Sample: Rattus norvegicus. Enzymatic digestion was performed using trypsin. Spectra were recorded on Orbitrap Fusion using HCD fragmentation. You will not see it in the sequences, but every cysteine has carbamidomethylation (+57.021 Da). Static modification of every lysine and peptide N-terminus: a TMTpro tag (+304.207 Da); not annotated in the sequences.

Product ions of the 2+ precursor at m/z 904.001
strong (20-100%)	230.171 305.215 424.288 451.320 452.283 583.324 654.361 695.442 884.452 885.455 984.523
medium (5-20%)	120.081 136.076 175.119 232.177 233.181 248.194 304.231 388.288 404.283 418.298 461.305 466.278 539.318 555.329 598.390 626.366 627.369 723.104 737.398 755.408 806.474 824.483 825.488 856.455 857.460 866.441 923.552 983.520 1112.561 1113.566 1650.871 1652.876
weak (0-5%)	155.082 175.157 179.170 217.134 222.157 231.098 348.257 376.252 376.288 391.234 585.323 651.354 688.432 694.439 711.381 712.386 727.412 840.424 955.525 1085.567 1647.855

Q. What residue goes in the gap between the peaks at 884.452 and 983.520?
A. The spacing comes out at 99.068. That corresponds to valine (V), residue mass 99.068.

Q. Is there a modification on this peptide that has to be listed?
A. None to report.

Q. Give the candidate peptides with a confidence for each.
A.
1) FMATEVEPFK, probability 99%

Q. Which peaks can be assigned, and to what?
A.
m/z 451.32: y1
m/z 598.39: y2
m/z 695.44: y3
m/z 824.48: y4
m/z 923.55: y5
m/z 452.28: b1
m/z 583.32: b2
m/z 654.36: b3
m/z 755.41: b4
m/z 884.45: b5
m/z 983.52: b6
m/z 1112.56: b7
m/z 806.47: y4-18
m/z 737.40: b4-18
m/z 866.44: b5-18
m/z 424.29: a1
m/z 555.33: a2
m/z 626.37: a3
m/z 727.41: a4
m/z 856.46: a5
m/z 955.53: a6
m/z 231.10: internal TE
m/z 120.08: imm. F
m/z 305.22: cleaved tag
m/z 857.46: a5+i
m/z 885.46: b5+i
m/z 1113.57: b7+i

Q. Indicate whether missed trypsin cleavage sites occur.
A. No site was missed.

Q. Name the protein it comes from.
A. Metal transporter (Cnnm1, A0A8I6G7K3), residues 616 to 625.

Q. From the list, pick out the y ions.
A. y1, y2, y3, y4 and y5.